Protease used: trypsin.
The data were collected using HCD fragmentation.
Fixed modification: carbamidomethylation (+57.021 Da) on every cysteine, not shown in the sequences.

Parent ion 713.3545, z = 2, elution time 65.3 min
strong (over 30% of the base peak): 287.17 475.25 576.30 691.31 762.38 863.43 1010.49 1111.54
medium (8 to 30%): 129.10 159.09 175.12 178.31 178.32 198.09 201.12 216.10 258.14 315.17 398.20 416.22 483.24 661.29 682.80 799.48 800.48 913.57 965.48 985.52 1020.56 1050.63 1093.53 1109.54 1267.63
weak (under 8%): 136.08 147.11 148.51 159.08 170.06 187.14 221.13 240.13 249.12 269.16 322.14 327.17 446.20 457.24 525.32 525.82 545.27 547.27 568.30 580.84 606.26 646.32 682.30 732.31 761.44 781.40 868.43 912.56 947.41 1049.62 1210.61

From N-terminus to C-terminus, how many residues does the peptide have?
14 amino acid residues.

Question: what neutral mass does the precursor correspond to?
1424.694 Da [(m/z − 1.00728) × 2].

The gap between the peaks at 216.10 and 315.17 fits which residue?
The residue mass of valine (V) is 99.07, which matches the gap of 99.07.

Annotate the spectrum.
147.11 [y1]; 475.25 [y5]; 576.30 [y6]; 762.38 [y7]; 863.43 [y8]; 1010.49 [y9]; 1111.54 [y10]; 1210.61 [y11]; 1267.63 [y12]; 159.08 [b2]; 216.10 [b3]; 315.17 [b4]; 416.22 [b5]; 129.10 [y1-H2O]; 457.24 [y5-H2O]; 1093.53 [y10-H2O]; 547.27 [y10-H2O 2+]; 198.09 [b3-H2O]; 398.20 [b5-H2O]; 545.27 [b6-H2O]; 646.32 [b7-H2O]; 287.17 [a4]; 201.12 [internal-VT]; 221.13 [internal-TF-CO]; 240.13 [internal-GVT-H2O]; 249.12 [internal-TF]; 258.14 [internal-GVT]; 159.09 [imm(W)]

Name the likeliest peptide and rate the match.
ASGVTFTWTPSSGK (confidence 99%)

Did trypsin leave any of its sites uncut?
Zero missed sites.

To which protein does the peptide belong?
Immunoglobulin heavy constant alpha 1 (IGHA1, P01876), residues 155 to 168.

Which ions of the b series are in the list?
b2, b3, b4 and b5.